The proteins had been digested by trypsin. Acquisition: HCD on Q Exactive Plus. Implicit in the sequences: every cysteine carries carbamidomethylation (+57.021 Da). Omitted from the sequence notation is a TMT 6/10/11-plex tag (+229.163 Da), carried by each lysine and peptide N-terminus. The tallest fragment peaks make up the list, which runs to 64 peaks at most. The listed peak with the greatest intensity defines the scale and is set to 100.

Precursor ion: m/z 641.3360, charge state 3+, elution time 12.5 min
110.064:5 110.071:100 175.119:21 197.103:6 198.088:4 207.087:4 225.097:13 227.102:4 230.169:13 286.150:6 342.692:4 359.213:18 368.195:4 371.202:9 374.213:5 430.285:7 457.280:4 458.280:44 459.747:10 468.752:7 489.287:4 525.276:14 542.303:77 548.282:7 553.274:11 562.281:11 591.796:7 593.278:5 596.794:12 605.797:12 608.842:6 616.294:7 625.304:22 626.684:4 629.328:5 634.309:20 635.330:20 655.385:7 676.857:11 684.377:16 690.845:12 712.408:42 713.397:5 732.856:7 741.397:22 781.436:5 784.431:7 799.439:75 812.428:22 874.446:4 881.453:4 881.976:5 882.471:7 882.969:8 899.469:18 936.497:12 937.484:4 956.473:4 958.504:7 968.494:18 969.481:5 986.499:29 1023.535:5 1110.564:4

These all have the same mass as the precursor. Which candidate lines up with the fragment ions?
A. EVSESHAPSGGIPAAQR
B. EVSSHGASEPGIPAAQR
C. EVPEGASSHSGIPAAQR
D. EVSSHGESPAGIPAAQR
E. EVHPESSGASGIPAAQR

C; EVPEGASSHSGIPAAQR. The number of matched b and y ions is 13 for A, 12 for B, 23 for C, 12 for D and 14 for E.

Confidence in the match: 99%
Peak annotations: [(110.071, "imm H"), (175.119, "y1"), (197.103, "internal SH-28"), (207.087, "internal SH-18"), (225.097, "internal SH"), (227.102, "internal PE"), (230.169, "tag ion"), (286.150, "y2-17"), (359.213, "b1"), (368.195, "internal PAAQ"), (374.213, "y3"), (430.285, "a2"), (458.280, "b2"), (459.747, "y9-18^2"), (468.752, "y9^2"), (525.276, "y5-17"), (542.303, "y5"), (553.274, "b9-18^2"), (562.281, "b9^2"), (596.794, "b10-18^2"), (605.797, "b10^2"), (625.304, "b11-18^2"), (634.309, "b11^2"), (635.330, "p-18^3"), (655.385, "y6"), (684.377, "b4"), (690.845, "b12^2"), (712.408, "y7"), (713.397, "a5"), (732.856, "y15^2"), (741.397, "b5"), (781.436, "y8-18"), (799.439, "y8"), (812.428, "b6"), (874.446, "b16^2"), (881.453, "b7-18"), (899.469, "b7"), (936.497, "y9"), (958.504, "a8"), (968.494, "b8-18"), (986.499, "b8"), (1023.535, "y10"), (1110.564, "y11")]